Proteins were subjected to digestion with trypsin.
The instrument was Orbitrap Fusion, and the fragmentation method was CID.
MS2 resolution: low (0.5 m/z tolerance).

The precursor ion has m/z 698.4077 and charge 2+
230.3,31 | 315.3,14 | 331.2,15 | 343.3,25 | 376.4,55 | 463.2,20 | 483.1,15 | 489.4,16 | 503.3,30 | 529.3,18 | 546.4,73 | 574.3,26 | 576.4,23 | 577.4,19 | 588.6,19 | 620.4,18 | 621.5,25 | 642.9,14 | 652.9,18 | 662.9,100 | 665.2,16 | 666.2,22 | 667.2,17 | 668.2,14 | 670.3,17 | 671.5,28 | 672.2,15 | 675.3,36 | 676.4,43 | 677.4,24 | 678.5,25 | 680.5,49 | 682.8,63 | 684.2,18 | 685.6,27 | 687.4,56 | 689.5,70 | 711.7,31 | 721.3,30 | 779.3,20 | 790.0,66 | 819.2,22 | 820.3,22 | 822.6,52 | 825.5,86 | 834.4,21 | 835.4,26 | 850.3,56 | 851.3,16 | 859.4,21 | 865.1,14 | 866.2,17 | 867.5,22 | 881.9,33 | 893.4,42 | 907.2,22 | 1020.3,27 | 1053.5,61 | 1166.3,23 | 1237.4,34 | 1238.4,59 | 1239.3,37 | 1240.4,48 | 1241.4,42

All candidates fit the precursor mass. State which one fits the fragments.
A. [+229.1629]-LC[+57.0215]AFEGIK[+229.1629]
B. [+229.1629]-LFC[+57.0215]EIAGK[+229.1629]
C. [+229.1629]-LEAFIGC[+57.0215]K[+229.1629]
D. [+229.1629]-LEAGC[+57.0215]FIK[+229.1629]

A; [+229.1629]-LC[+57.0215]AFEGIK[+229.1629].

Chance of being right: 0.99
Peak identities:
| m/z | ion |
|---|---|
| 546.4 | y3 |
| 689.5 | p-18(2+) |
| 1053.5 | y7 |
| 850.3 | b5 |
| 376.4 | y1 |
| 822.6 | y5 |
| 893.4 | y6 |
| 675.3 | y4 |
| 721.3 | b4 |
| 503.3 | b2 |
| 574.3 | b3 |
| 343.3 | b1 |
| 907.2 | b6 |
| 529.3 | y3-17 |
| 851.3 | b5+i |
| 489.4 | y2 |
| 315.3 | a1 |